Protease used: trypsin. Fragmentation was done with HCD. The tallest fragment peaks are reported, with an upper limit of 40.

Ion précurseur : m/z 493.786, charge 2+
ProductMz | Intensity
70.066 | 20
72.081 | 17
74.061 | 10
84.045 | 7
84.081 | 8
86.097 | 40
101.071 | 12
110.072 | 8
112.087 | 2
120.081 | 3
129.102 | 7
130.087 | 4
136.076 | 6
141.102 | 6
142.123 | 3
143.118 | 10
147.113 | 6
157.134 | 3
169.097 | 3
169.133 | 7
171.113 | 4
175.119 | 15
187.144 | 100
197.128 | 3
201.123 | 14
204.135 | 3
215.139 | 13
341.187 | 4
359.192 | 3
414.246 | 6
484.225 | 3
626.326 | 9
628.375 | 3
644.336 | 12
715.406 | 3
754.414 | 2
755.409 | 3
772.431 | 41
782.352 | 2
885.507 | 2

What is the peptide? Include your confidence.
TLGSLRPDK
Est. probability: 0.99
Close rivals: nothing close

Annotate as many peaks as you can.
ion	m/z
P immonium	70.066
a1	74.061
K-NH3 immonium	84.081
L/I immonium	86.097
R-NH3 immonium	112.087
y1-H2O	129.102
y1-NH3	130.087
int LG-CO	143.118
y1	147.113
int LG	171.113
a2	187.144
b2-H2O	197.128
int SL	201.123
b2	215.139
b4	359.192
int GSLR	414.246
b6	628.375
y6	715.406
y7-H2O	754.414
y7-NH3	755.409
y7	772.431
y8	885.507

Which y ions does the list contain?
y1, y6, y7 and y8.